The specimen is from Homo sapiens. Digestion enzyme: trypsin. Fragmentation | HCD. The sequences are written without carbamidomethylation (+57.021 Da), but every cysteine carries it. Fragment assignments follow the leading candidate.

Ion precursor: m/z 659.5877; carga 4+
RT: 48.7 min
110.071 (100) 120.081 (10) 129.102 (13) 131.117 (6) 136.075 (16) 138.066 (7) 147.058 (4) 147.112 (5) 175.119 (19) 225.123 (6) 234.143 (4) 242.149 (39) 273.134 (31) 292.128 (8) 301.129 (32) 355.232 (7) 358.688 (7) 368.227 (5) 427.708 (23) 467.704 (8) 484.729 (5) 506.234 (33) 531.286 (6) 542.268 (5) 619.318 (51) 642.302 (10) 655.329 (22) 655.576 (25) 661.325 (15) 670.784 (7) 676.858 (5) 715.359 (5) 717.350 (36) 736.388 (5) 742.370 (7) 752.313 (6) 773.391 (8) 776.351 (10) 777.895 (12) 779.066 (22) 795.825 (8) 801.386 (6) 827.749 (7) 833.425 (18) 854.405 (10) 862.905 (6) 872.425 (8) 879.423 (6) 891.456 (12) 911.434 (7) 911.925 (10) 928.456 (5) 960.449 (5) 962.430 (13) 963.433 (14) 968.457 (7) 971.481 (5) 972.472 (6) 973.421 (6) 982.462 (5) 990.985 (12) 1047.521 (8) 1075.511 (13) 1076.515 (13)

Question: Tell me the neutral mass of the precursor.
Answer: Subtract 1.00728 from the m/z and multiply the result by 4: 2634.322 Da.

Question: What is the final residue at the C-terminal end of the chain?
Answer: R (arginine).

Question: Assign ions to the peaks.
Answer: 110.071 = imm(H), 136.075 = imm(Y), 175.119 = y1, 242.149 = GAL internal, 273.134 = a2, 292.128 = YGA internal, 301.129 = b2, 355.232 = GALI internal, 427.708 = y7^2, 484.729 = y8^2, 531.286 = y4, 542.268 = b5, 642.302 = y11^2, 655.329 = precursor-17^4, 655.576 = precursor-17^4 iso1, 676.858 = b12^2, 717.350 = y6, 736.388 = y19^3, 742.370 = b13^2, 777.895 = b14^2, 779.066 = y21^3, 833.425 = y22^3, 854.405 = y7, 891.456 = b16^2, 968.457 = y8, 982.462 = y17-17^2, 990.985 = y17^2, 1047.521 = y18^2

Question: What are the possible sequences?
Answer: HYGALIGLNREQMALNHGEEQVR
Certainty: 99%

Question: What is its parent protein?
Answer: Bisphosphoglycerate mutase (BPGM, P07738), residues 91 to 113.